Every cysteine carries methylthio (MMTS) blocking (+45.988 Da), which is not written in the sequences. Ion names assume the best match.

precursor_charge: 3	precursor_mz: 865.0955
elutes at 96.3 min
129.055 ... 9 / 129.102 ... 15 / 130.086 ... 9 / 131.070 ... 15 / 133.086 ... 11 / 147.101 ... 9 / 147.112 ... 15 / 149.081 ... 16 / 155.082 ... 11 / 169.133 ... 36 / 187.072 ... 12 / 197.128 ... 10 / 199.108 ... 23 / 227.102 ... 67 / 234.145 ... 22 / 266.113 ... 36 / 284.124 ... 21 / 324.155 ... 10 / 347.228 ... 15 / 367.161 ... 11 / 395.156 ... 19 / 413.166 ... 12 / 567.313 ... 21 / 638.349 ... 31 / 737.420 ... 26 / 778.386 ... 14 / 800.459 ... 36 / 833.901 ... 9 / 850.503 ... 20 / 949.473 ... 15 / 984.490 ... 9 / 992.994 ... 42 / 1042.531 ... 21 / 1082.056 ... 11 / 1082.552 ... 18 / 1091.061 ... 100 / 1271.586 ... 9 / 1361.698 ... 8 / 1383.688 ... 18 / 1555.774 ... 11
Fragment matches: y1-H2O+ at 129.102, y1-NH3+ at 130.086, y1+ at 147.112, int. GP at 155.082, int. PV-CO at 169.133, b2+ at 187.072, int. PV at 197.128, int. PE-CO at 199.108, int. PE at 227.102, y2+ at 234.145, b3-H2O+ at 266.113, b3+ at 284.124, int. PEP at 324.155, y3+ at 347.228, b4-H2O+ at 395.156, b4+ at 413.166, y5+ at 567.313, y6+ at 638.349, y7+ at 737.420, y15++ at 778.386, y16-NH3++ at 833.901, y8+ at 850.503, y19++ at 992.994, y20++ at 1042.531, y21-H2O++ at 1082.056, y21-NH3++ at 1082.552, y21++ at 1091.061, y13+ at 1383.688, y15+ at 1555.774
Suggested sequence: EGPEPVSTLQTAGPNNEIVAGYLSK + a sodium ion in place of a proton (+21.982 Da) (site open)
Confidence: 90%

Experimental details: The sample was obtained from Marchantia polymorpha. Proteolytic enzyme: trypsin. Spectra from Orbitrap Exploris 480, fragmentation method HCD.